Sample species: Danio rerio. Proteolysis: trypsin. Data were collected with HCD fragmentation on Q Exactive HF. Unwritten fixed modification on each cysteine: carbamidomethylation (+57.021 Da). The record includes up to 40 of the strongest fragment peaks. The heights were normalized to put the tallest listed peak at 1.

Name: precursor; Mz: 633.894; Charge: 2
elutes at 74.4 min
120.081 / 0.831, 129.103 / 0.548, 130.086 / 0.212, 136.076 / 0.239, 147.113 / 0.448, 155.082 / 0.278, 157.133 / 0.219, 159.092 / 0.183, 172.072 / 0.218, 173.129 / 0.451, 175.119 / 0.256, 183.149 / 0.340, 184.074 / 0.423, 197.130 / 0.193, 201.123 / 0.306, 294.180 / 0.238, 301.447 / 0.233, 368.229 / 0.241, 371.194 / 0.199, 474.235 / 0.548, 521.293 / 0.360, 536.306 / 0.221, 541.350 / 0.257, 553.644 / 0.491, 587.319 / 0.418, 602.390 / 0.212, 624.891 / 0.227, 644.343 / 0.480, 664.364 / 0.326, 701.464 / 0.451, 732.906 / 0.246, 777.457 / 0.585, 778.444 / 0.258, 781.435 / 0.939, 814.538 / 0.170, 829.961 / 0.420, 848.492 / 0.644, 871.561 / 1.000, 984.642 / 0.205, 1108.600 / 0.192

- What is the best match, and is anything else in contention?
  GAGPIGLVSLLAAK (secure)

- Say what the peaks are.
  129.103 y1-18, 130.086 y1-17, 147.113 y1, 201.123 y2-17, 541.350 y11^2+, 602.390 y6, 624.891 p-18^2+, 701.464 y7, 814.538 y8, 871.561 y9, 984.642 y10